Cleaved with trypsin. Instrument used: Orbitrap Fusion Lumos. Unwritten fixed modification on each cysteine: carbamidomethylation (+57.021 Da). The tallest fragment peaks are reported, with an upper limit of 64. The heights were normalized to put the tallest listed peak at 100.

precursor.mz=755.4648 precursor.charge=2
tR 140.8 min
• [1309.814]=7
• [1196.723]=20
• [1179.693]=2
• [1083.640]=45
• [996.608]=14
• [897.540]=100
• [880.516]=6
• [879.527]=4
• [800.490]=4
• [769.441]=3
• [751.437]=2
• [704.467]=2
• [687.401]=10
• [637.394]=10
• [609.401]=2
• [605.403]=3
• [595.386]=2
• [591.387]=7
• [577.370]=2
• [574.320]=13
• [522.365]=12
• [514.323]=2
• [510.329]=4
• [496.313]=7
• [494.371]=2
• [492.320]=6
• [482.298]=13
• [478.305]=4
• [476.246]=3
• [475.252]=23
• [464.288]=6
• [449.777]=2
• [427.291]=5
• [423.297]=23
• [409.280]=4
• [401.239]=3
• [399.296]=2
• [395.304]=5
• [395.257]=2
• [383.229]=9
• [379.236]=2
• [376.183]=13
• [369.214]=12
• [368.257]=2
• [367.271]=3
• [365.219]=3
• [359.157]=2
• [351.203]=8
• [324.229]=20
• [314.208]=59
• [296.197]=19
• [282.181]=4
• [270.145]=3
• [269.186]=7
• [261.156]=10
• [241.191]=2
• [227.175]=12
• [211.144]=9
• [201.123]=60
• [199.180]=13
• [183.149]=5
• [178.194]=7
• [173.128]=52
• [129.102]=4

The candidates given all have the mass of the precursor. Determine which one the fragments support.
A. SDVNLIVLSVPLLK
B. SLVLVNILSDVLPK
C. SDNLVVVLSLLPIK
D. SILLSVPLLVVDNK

D, which is SILLSVPLLVVDNK. Matched b and y fragment ions: 0 for A, 2 for B, 0 for C and 15 for D.

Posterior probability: 99%
Peak annotations:
y(1)-H2O: 129.102
a(2): 173.128
int. PL-CO: 183.149
int. IL-CO: 199.180
b(2): 201.123
int. PL: 211.144
int. IL: 227.175
y(2): 261.156
b(3)-H2O: 296.197
b(3): 314.208
int. PLL: 324.229
y(3)-NH3: 359.157
y(3): 376.183
a(4): 399.296
b(4)-H2O: 409.280
int. VPLL: 423.297
b(4): 427.291
y(4): 475.252
b(5)-H2O: 496.313
b(5): 514.323
int. PLLVV: 522.365
y(5): 574.320
b(6)-H2O: 595.386
int. PLLVVD: 637.394
y(6): 687.401
y(7): 800.490
y(8)-H2O: 879.527
y(8)-NH3: 880.516
y(8): 897.540
y(9): 996.608
y(10): 1083.640
y(11)-NH3: 1179.693
y(11): 1196.723
y(12): 1309.814